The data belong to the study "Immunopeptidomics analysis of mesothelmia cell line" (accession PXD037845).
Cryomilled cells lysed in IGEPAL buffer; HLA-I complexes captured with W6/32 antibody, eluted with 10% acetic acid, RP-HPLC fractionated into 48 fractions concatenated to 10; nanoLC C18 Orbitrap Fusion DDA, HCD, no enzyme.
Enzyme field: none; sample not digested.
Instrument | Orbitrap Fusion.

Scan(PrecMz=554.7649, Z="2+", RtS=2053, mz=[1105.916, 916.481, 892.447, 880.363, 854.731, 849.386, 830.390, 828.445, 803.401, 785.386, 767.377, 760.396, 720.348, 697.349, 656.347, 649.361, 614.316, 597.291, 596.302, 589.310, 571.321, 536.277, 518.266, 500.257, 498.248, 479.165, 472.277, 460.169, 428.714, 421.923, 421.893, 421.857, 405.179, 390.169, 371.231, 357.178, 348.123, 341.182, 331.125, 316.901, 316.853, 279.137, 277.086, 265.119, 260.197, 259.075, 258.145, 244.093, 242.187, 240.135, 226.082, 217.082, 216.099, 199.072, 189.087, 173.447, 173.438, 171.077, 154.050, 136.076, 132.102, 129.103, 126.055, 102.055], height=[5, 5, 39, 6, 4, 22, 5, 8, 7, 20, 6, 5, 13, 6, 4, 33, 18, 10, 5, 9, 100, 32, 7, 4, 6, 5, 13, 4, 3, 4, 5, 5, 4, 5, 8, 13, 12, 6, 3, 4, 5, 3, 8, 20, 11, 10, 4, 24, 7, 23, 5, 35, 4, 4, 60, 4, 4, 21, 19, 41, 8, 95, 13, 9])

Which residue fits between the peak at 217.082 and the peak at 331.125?
Between the peaks lies a gap of 114.043, matching asparagine (N), for which the residue mass is 114.043.

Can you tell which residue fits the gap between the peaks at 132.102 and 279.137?
The residue mass of methionine (M) with oxidation is 147.035, which matches the gap of 147.035.

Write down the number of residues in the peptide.
It has 9 residues.

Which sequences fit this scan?
SENELKEM[+15.9949]I
Confidence: near certain, 99%

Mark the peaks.
* 189.087 = a2
* 892.447 = y7
* 217.082 = b2
* 649.361 = y5
* 536.277 = y4
* 357.178 = int NEL
* 472.277 = y4-CH4SO
* 102.055 = imm(E)
* 371.231 = int ELK
* 828.445 = y7-CH4SO
* 132.102 = y1
* 518.266 = y4-H2O
* 830.390 = b7
* 760.396 = y6-H2O
* 390.169 = y3-H2O
* 199.072 = b2-H2O
* 405.179 = int KEM[+15.9949]
* 460.169 = b4
* 331.125 = b3
* 279.137 = y2

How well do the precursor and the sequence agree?
The calculated m/z is 554.7632, so the error is +3.1 ppm.

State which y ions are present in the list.
y1, y2, y4, y5 and y7.